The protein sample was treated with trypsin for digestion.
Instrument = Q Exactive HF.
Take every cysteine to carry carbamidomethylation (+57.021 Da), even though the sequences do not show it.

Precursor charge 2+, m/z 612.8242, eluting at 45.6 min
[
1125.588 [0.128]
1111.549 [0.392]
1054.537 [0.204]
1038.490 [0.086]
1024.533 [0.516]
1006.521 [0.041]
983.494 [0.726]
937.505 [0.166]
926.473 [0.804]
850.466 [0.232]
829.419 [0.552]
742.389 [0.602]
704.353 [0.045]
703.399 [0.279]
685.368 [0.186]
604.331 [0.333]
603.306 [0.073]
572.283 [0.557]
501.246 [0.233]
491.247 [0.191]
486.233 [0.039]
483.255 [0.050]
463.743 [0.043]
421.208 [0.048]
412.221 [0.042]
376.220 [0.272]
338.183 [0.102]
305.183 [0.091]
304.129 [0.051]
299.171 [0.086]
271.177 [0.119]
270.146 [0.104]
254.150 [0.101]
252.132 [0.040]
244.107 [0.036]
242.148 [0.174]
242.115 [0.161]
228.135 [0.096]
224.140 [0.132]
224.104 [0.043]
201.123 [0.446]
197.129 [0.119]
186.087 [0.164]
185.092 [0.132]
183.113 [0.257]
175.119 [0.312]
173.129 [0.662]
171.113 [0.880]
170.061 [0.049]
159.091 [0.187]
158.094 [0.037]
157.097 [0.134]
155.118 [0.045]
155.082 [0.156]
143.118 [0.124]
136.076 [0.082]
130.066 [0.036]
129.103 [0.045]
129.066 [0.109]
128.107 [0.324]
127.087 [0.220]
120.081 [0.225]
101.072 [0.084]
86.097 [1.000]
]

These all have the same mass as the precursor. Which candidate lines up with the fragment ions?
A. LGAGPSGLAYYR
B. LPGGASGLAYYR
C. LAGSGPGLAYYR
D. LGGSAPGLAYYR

The peptide is LGAGPSGLAYYR (A).

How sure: high
Peak identities: {"175.119": "y1", "338.183": "y2", "501.246": "y3", "572.283": "y4", "685.368": "y5", "742.389": "y6", "829.419": "y7", "926.473": "y8", "463.743": "y8++", "983.494": "y9", "1054.537": "y10", "1111.549": "y11", "171.113": "b2", "242.148": "b3", "299.171": "b4", "483.255": "b6", "158.094": "y1-NH3", "224.140": "b3-H2O", "143.118": "a2", "271.177": "a4", "101.072": "int. GA-CO", "127.087": "int. GP-CO", "129.066": "int. GA", "155.082": "int. GP", "157.097": "int. PS-CO", "185.092": "int. PS", "186.087": "int. GAG", "224.104": "int. GPS-H2O", "242.115": "int. GPS", "86.097": "imm. L/I", "136.076": "imm. Y"}